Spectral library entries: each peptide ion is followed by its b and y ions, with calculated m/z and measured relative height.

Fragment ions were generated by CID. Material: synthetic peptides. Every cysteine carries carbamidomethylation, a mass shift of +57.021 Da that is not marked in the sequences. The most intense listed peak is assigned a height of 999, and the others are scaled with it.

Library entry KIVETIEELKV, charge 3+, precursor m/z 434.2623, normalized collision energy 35
<pre>
(171.131 5) (b3^2)
(180.136 1) (y3^2)
(235.652 26) (b4^2)
(242.186 35) (b2)
(244.658 11) (y4^2)
(246.181 101) (y2)
(286.176 14) (b5^2)
(309.179 191) (y5^2)
(341.255 54) (b3)
(342.718 271) (b6^2)
(359.265 96) (y3)
(365.721 97) (y6^2)
(407.239 323) (b7^2)
(416.245 188) (y7^2)
(470.297 67) (b4)
(471.761 91) (b8^2)
(480.766 19) (y8^2)
(488.308 320) (y4)
(528.303 91) (b9^2)
(530.300 17) (y9^2)
(571.345 353) (b5)
(586.842 6) (y10^2)
(592.350 999) (b10^2)
(617.350 707) (y5)
(684.429 248) (b6)
(730.435 13) (y6)
(813.472 24) (b7)
(831.482 3) (y7)
(942.514 17) (b8)
(1055.598 100) (b9)
</pre>

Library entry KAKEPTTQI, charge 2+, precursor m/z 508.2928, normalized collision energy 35
<pre>
(200.139 103) (b2)
(229.142 2) (b4^2)
(260.160 157) (y2)
(277.668 1) (b5^2)
(328.192 158) (b6^2)
(328.234 158) (b3)
(361.208 210) (y3)
(378.716 102) (b7^2)
(408.727 13) (y7^2)
(442.745 999) (b8^2)
(457.277 519) (b4)
(462.256 39) (y4)
(554.330 36) (b5)
(559.309 911) (y5)
(655.377 199) (b6)
(688.351 116) (y6)
(756.425 581) (b7)
(816.446 269) (y7)
(884.484 73) (b8)
(887.483 739) (y8)
</pre>

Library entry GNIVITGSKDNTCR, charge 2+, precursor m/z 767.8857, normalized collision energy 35
<pre>
(285.156 209) (b3)
(335.150 17) (y2)
(384.224 151) (b4)
(436.197 31) (y3)
(469.211 60) (y8^2)
(493.269 4) (b10^2)
(497.308 64) (b5)
(519.735 108) (y9^2)
(550.240 318) (y4)
(550.291 318) (b11^2)
(576.277 182) (y10^2)
(598.356 70) (b6)
(625.812 346) (y11^2)
(655.377 20) (b7)
(665.267 220) (y5)
(680.830 11) (b13^2)
(682.354 132) (y12^2)
(739.375 17) (y13^2)
(742.409 41) (b8)
(793.362 139) (y6)
(870.504 9) (b9)
(880.394 164) (y7)
(937.416 641) (y8)
(985.531 216) (b10)
(1038.463 999) (y9)
(1099.574 19) (b11)
(1151.547 603) (y10)
(1200.622 16) (b12)
(1250.616 139) (y11)
(1360.653 20) (b13)
(1363.700 6) (y12)
</pre>

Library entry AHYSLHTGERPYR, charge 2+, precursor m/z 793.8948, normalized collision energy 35
<pre>
(338.182 12) (y2)
(355.174 19) (b6^2)
(372.167 338) (b3)
(389.204 9) (y6^2)
(434.209 5) (b8^2)
(435.235 766) (y3)
(459.199 124) (b4)
(508.257 19) (y8^2)
(564.799 76) (y9^2)
(572.283 264) (b5)
(576.781 29) (b10^2)
(591.336 839) (y4)
(608.315 156) (y10^2)
(625.307 24) (b11^2)
(689.847 519) (y11^2)
(706.839 133) (b12^2)
(709.342 311) (b6)
(720.379 59) (y5)
(758.376 256) (y12^2)
(777.400 394) (y6)
(810.389 164) (b7)
(867.411 73) (b8)
(878.448 183) (y7)
(996.453 999) (b9)
(1015.507 257) (y8)
(1128.591 78) (y9)
(1152.554 708) (b10)
(1215.623 129) (y10)
(1249.607 11) (b11)
(1378.686 68) (y11)
(1412.671 350) (b12)
</pre>

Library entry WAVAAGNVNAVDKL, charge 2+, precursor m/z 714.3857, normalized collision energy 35
<pre>
(258.124 251) (b2)
(260.197 73) (y2)
(357.192 273) (b3)
(375.224 194) (y3)
(428.229 136) (b4)
(465.256 20) (y9^2)
(474.292 163) (y4)
(499.266 244) (b5)
(536.293 24) (y11^2)
(545.329 139) (y5)
(556.288 91) (b6)
(585.828 326) (y12^2)
(621.346 34) (y13^2)
(648.838 536) (b13^2)
(659.372 334) (y6)
(670.331 260) (b7)
(758.441 132) (y7)
(769.399 146) (b8)
(872.484 152) (y8)
(883.442 110) (b9)
(929.505 999) (y9)
(954.479 150) (b10)
(1000.542 710) (y10)
(1053.548 339) (b11)
(1071.579 834) (y11)
(1168.575 227) (b12)
(1170.648 366) (y12)
(1241.685 39) (y13)
(1296.670 11) (b13)
</pre>

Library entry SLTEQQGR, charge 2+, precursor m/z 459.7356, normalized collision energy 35
<pre>
(175.119 180) (y1)
(201.123 302) (b2)
(232.140 122) (y2)
(302.171 170) (b3)
(309.154 8) (y5^2)
(359.678 706) (y6^2)
(360.199 360) (y3)
(416.220 156) (y7^2)
(431.214 286) (b4)
(488.258 246) (y4)
(559.272 112) (b5)
(617.300 262) (y5)
(687.331 69) (b6)
(718.348 999) (y6)
(744.352 65) (b7)
(831.432 8) (y7)
</pre>

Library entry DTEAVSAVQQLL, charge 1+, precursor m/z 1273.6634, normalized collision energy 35
<pre>
(373.245 4) (y3)
(417.162 4) (b4)
(501.303 22) (y4)
(516.230 15) (b5)
(600.372 22) (y5)
(603.262 11) (b6)
(671.409 16) (y6)
(674.299 64) (b7)
(758.441 64) (y7)
(773.368 234) (b8)
(857.509 19) (y8)
(901.426 68) (b9)
(928.546 24) (y9)
(1029.485 269) (b10)
(1057.589 12) (y10)
(1142.569 999) (b11)
(1158.636 14) (y11)
</pre>

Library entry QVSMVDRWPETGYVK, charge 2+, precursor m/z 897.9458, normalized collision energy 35
<pre>
(397.208 26) (y7^2)
(408.705 54) (b7^2)
(409.245 79) (y3)
(446.207 77) (b4)
(466.266 194) (y4)
(490.248 111) (y8^2)
(545.275 145) (b5)
(550.271 138) (b9^2)
(567.314 534) (y5)
(568.298 999) (y9^2)
(614.793 184) (b10^2)
(625.812 7) (y10^2)
(660.302 85) (b6)
(665.316 151) (b11^2)
(675.346 319) (y11^2)
(696.356 264) (y6)
(740.866 126) (y12^2)
(775.359 198) (b13^2)
(784.382 288) (y13^2)
(793.409 756) (y7)
(816.403 330) (b7)
(824.893 258) (b14^2)
(979.488 222) (y8)
(1002.483 451) (b8)
(1099.535 46) (b9)
(1135.589 523) (y9)
(1228.578 827) (b10)
(1250.616 92) (y10)
(1329.626 100) (b11)
(1349.685 31) (y11)
(1386.647 161) (b12)
(1549.710 277) (b13)
(1648.779 340) (b14)
(1666.826 150) (y14)
</pre>

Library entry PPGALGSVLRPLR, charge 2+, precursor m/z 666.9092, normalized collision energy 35
<pre>
(195.113 16) (b2)
(252.134 30) (b3)
(288.203 19) (y2)
(323.171 81) (b4)
(377.258 16) (y6^2)
(385.256 283) (y3)
(420.774 13) (y7^2)
(436.255 85) (b5)
(449.285 24) (y8^2)
(493.277 35) (b6)
(523.311 101) (b11^2)
(541.346 71) (y10^2)
(541.357 71) (y4)
(569.856 299) (y11^2)
(579.853 281) (b12^2)
(580.309 281) (b7)
(618.383 999) (y12^2)
(654.441 109) (y5)
(679.377 55) (b8)
(753.509 33) (y6)
(792.461 62) (b9)
(840.541 51) (y7)
(897.563 109) (y8)
(948.562 231) (b10)
(1010.647 53) (y9)
(1045.615 15) (b11)
(1081.684 15) (y10)
(1138.705 41) (y11)
(1158.699 219) (b12)
(1235.758 13) (y12)
</pre>

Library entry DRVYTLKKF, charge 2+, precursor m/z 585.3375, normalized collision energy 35
<pre>
(166.086 17) (y1)
(268.184 10) (y4^2)
(272.135 12) (b2)
(294.181 273) (y2)
(318.161 4) (b5^2)
(371.204 12) (b3)
(400.239 13) (y6^2)
(422.276 42) (y3)
(438.751 11) (b7^2)
(502.798 681) (b8^2)
(527.824 461) (y8^2)
(534.267 28) (b4)
(535.360 52) (y4)
(635.315 53) (b5)
(636.408 21) (y5)
(748.399 326) (b6)
(799.471 8) (y6)
(876.494 999) (b7)
(898.540 12) (y7)
(1004.589 157) (b8)
(1054.641 2) (y8)
</pre>

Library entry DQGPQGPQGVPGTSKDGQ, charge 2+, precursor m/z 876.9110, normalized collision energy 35
<pre>
(244.093 1) (b2)
(301.114 4) (b3)
(319.125 2) (y3)
(398.167 4) (b4)
(447.220 13) (y4)
(473.235 1) (y10^2)
(526.226 20) (b5)
(534.252 36) (y5)
(537.265 2) (y11^2)
(583.247 14) (b6)
(614.302 3) (y13^2)
(635.299 13) (y6)
(678.331 2) (y14^2)
(680.300 2) (b7)
(692.321 15) (y7)
(717.852 13) (b15^2)
(726.857 94) (y15^2)
(755.368 170) (y16^2)
(775.366 43) (b16^2)
(789.374 999) (y8)
(803.876 40) (b17^2)
(808.358 26) (b8)
(819.398 46) (y17^2)
(865.380 7) (b9)
(888.442 16) (y9)
(945.464 58) (y10)
(964.448 560) (b10)
(1061.501 9) (b11)
(1073.522 2) (y11)
(1118.522 10) (b12)
(1170.575 43) (y12)
(1219.570 30) (b13)
(1227.596 74) (y13)
(1306.602 12) (b14)
(1355.655 2) (y14)
(1434.697 7) (b15)
(1452.708 3) (y15)
(1509.729 7) (y16)
(1549.724 2) (b16)
(1606.746 2) (b17)
</pre>

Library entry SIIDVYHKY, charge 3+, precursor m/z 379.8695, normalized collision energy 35
<pre>
(182.081 24) (y1)
(201.123 134) (b2)
(224.121 2) (y3^2)
(310.176 5) (y2)
(314.207 8) (b3)
(355.187 23) (y5^2)
(412.701 31) (y6^2)
(414.716 3) (b7^2)
(429.234 5) (b4)
(447.235 7) (y3)
(469.243 999) (y7^2)
(478.764 20) (b8^2)
(525.785 24) (y8^2)
(528.303 3) (b5)
(610.298 5) (y4)
(691.366 1) (b6)
(709.367 7) (y5)
(824.394 2) (y6)
(937.478 1) (y7)
</pre>

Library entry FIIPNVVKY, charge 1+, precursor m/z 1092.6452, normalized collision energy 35
<pre>
(310.176 15) (y2)
(374.244 8) (b3)
(409.245 32) (y3)
(471.297 13) (b4)
(508.313 22) (y4)
(585.340 10) (b5)
(622.356 10) (y5)
(684.408 210) (b6)
(719.409 999) (y6)
(783.476 250) (b7)
(832.493 175) (y7)
(911.571 73) (b8)
(945.577 6) (y8)
</pre>